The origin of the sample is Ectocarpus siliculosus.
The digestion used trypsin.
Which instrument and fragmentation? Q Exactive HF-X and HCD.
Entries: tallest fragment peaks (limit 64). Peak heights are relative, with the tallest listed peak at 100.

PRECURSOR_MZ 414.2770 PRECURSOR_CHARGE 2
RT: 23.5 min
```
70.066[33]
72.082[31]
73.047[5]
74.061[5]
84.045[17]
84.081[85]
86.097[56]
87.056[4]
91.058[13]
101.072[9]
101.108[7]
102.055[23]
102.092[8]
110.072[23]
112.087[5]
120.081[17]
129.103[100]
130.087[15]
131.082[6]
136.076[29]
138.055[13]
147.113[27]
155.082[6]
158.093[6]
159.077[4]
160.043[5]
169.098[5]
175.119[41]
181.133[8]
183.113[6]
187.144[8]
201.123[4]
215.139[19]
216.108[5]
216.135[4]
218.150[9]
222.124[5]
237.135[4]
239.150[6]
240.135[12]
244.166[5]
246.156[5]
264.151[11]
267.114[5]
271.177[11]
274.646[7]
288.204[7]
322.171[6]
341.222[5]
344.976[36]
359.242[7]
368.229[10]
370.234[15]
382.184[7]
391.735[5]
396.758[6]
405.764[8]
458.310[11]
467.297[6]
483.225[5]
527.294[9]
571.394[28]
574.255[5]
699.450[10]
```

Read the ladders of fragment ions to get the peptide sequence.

With m/z 414.2770 and charge 2+, the precursor has a neutral mass of 826.539 Da.

Stepping through the y ions from the C-terminus, beginning from water plus a proton (19.018):
y1 175.119: +156.101 = R
y2 246.156: +71.037 = A
y3 359.242: +113.086 = L/I
y4 458.310: +99.068 = V
y5 571.394: +113.084 = L/I
y6 699.450: +128.056 = Q
Difference between MH+ and the last y ion: 128.10 = K

The peptide that matches is KQLVIAR, with a calculated mass of 826.539 Da. Caveat: nothing in these steps tells L from I.

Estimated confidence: 99%
Peaks accounted for:
175.12,y1 +R
246.16,y2 +A
359.24,y3 +I
458.31,y4 +V
571.39,y5 +L
699.45,y6 +Q
158.09,y1-NH3
239.15,b2-H2O
240.14,b2-NH3
101.11,a1
405.76,precursor-NH3++
72.08,imm(V)
84.05,imm(Q-NH3)
84.08,imm(K-NH3)
86.10,imm(L/I)
101.07,imm(Q)
112.09,imm(R-NH3)